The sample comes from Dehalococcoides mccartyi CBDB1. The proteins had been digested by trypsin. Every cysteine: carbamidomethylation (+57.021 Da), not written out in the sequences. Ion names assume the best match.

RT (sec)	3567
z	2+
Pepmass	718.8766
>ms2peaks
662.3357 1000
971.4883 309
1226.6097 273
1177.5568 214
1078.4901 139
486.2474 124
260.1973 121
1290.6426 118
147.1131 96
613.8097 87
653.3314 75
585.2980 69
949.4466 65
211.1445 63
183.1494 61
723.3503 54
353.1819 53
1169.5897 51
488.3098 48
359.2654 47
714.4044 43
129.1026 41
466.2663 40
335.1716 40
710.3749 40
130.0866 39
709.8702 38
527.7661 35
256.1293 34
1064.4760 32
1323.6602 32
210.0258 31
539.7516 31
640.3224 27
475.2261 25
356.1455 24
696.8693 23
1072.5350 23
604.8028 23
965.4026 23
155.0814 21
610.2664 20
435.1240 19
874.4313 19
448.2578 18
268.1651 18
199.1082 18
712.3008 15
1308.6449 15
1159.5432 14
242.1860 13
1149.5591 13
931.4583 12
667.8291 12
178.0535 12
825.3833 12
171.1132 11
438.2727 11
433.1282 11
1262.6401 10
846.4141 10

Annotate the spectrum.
[(662.3357, "y12^2+"), (971.4883, "y8"), (1226.6097, "y11"), (1177.5568, "b11"), (1078.4901, "b10"), (486.2474, "y8^2+"), (260.1973, "y2"), (1290.6426, "b12"), (147.1131, "y1"), (613.8097, "y11^2+"), (653.3314, "y12-H2O^2+"), (585.2980, "y10^2+"), (949.4466, "b9"), (211.1445, "b2"), (183.1494, "a2"), (723.3503, "b7"), (353.1819, "internal-PGPT"), (1169.5897, "y10"), (488.3098, "y4"), (359.2654, "y3"), (714.4044, "y6"), (129.1026, "y1-H2O"), (466.2663, "b5"), (710.3749, "precursor-H2O^2+ isotope"), (130.0866, "y1-NH3"), (709.8702, "precursor-H2O^2+"), (527.7661, "y9-H2O^2+"), (256.1293, "internal-GPT"), (1323.6602, "y12"), (356.1455, "internal-PEE"), (1072.5350, "y9"), (604.8028, "y11-H2O^2+"), (155.0814, "internal-PG"), (610.2664, "internal-PGPTPC"), (874.4313, "y7"), (448.2578, "b5-H2O"), (268.1651, "b3"), (199.1082, "internal-PT"), (712.3008, "internal-PCPEEV"), (1159.5432, "b11-H2O"), (242.1860, "y2-H2O"), (1149.5591, "a11"), (171.1132, "internal-PT-CO"), (438.2727, "a5"), (1262.6401, "a12")]

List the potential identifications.
1) IPGPTPCPEEVLK, 0.99

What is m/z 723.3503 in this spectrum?
m/z 723.3503: b7, the first 7 residues (IPGPTPC), charge 1+.

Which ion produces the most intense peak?
m/z 662.3357 corresponds to y12^2+, i.e. the last 12 residues (PGPTPCPEEVLK), charge 2+.

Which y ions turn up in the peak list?
y1, y2, y3, y4, y6, y7, y8, y9, y10, y11 and y12.